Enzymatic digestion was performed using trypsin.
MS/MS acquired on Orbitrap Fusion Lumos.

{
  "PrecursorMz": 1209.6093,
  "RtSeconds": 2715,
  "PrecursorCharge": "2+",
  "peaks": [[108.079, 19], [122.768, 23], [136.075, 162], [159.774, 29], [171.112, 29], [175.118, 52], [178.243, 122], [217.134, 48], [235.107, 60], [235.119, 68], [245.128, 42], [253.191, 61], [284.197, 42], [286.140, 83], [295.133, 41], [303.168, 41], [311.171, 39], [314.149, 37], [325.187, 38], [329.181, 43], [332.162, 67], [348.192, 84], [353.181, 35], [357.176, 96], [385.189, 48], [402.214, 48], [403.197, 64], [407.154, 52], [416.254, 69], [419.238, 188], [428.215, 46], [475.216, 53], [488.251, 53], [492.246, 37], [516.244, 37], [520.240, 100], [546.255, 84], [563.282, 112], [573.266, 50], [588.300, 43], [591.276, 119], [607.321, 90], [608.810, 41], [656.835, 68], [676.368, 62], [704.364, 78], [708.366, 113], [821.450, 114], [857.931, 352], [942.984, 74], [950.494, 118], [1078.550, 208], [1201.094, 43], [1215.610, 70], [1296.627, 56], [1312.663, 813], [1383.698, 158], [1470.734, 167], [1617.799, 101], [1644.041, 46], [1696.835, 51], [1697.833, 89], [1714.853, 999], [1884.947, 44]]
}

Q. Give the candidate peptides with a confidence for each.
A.
  LAYADGLPFSAPHQELTSTPFR | firm

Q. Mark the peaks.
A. 136.075 imm(Y), 171.112 int GL, 175.118 y1, 217.134 int PF-CO, 235.107 int AY, 235.119 int PH, 245.128 int PF, 286.140 int DGL, 314.149 int PFS-H2O, 332.162 int PFS, 348.192 b3, 357.176 int ADGL, 402.214 y3-NH3, 403.197 int PFSA, 407.154 int YADG, 419.238 y3, 516.244 b5-H2O, 563.282 a6, 573.266 b6-H2O, 591.276 b6, 607.321 y5, 656.835 y11^2, 676.368 a7, 704.364 b7, 708.366 y6, 821.450 y7, 857.931 y15^2, 942.984 y17^2, 950.494 y8, 1078.550 y9, 1201.094 prec-NH3^2, 1215.610 y10, 1312.663 y11, 1383.698 y12, 1470.734 y13, 1617.799 y14, 1696.835 y15-H2O, 1697.833 y15-NH3, 1714.853 y15, 1884.947 y17

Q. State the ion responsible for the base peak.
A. It is y15 at m/z 1714.853: the last 15 residues (PFSAPHQELTSTPFR), charge 1+.

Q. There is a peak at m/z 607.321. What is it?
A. Peak at m/z 607.321, assigned y5: the last 5 residues (STPFR), charge 1+.

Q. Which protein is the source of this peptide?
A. TonB-dependent receptor (CTM46_10115, A0A2D3LMQ5), residues 696 to 717; number of other genes with the same peptide: 8.

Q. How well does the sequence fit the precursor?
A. A theoretical m/z of 1209.6081 puts the error at +1.0 ppm.